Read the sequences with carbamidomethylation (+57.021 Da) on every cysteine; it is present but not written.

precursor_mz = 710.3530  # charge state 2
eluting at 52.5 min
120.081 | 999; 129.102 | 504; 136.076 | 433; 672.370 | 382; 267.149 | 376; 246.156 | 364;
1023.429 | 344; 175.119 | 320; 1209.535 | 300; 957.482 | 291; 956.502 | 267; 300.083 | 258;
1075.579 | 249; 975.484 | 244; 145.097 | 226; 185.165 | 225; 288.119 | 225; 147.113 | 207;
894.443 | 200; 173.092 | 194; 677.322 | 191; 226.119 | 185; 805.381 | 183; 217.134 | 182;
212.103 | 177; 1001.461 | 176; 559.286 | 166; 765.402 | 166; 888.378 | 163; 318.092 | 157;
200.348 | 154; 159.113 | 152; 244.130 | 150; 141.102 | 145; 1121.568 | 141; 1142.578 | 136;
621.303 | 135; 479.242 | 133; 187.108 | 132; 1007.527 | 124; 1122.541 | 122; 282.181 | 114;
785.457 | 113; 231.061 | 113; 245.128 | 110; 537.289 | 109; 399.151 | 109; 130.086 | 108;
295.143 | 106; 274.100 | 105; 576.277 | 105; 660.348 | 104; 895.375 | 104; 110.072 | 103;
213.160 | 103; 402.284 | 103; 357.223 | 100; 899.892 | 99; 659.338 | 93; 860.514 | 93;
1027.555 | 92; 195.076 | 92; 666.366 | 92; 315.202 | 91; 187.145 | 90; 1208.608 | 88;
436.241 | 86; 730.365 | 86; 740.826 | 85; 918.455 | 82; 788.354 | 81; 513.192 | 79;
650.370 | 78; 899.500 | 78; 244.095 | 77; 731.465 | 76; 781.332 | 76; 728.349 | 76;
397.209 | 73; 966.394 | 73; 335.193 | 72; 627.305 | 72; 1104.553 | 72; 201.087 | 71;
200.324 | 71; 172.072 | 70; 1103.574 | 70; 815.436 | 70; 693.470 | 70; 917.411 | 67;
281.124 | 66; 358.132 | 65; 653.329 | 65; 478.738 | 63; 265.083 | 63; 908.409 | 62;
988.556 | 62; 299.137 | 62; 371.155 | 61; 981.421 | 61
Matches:
1. NPSNLEDLTTSTK (prob. 0.90)
Elemental formula: C58H98N16O25
Calculated mass: 1418.6889 Da
Precursor mass error: +1.8 ppm
Matched intensity: 16%
Cleavages seen: 11 of 12
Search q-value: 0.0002
Protein match: Laminin G domain-containing protein (GEV33_008051, A0A8J6HHD1)
Position in protein: 345-357
Explained peaks:
- 129.10: y1-H2O
- 130.09: y1-NH3
- 147.11: y1
- 195.08: b2-NH3
- 212.10: b2
- 281.12: b3-H2O
- 299.14: b3
- 335.19: y3
- 436.24: y4
- 537.29: y5
- 650.37: y6
- 653.33: y12^2+
- 765.40: y7
- 894.44: y8
- 1007.53: y9
- 1104.55: y10-NH3
- 1121.57: y10
- 1208.61: y11
Probable second peptide in the scan: VISVGANCPEGYR, charge 2, m/z 711.35; its peaks: y1 175.12, b2 213.16, y5 621.30, y6 781.33, y7 895.38, y9 1023.43, y11 1209.54

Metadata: Species: Tenebrio molitor. Recorded for this sample: material: ovary; time: 1 days post-eclosion. Protein digestion was performed with trypsin. Tandem mass spectra were obtained on Q Exactive HF by means of HCD fragmentation.